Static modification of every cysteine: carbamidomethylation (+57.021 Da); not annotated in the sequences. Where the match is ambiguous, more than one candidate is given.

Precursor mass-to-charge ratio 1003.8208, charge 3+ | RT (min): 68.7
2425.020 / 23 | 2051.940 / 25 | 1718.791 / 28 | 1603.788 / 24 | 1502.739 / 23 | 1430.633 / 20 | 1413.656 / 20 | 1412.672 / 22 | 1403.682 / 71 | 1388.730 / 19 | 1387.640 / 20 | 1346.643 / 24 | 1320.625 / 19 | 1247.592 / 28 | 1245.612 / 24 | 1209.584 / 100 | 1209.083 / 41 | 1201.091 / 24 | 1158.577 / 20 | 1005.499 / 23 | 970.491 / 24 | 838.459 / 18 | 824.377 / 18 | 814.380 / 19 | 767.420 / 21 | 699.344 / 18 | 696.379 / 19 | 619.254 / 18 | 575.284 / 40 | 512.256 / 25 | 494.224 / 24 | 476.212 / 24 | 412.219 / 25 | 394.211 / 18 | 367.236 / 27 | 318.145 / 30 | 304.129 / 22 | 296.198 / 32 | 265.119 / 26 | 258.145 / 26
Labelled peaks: [(258.145, "int(TGV)"), (265.119, "int(TY)"), (296.198, "int(VPV)"), (318.145, "b3-H2O"), (367.236, "int(PVVA)"), (476.212, "b5-H2O"), (494.224, "b5"), (512.256, "y4"), (575.284, "b6-H2O"), (696.379, "y6"), (767.420, "y7"), (838.459, "y8"), (1209.083, "y23^2"), (1209.584, "y23^2+i"), (1245.612, "y11"), (1346.643, "y12"), (1403.682, "y13"), (1502.739, "y14"), (1603.788, "y15"), (1718.791, "y16")]
Peptide: ATYTGVPVVASNMDTVGTFEMAAALNNHK [90%]
Mods: none
Chemical formula: C130H205N35O43S2
Theoretical neutral mass: 3008.4372 Da
Matched intensity: 60%
Bonds covered: 12 of 28
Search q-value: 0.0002

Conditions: Digest: trypsin. Fragmentation | HCD.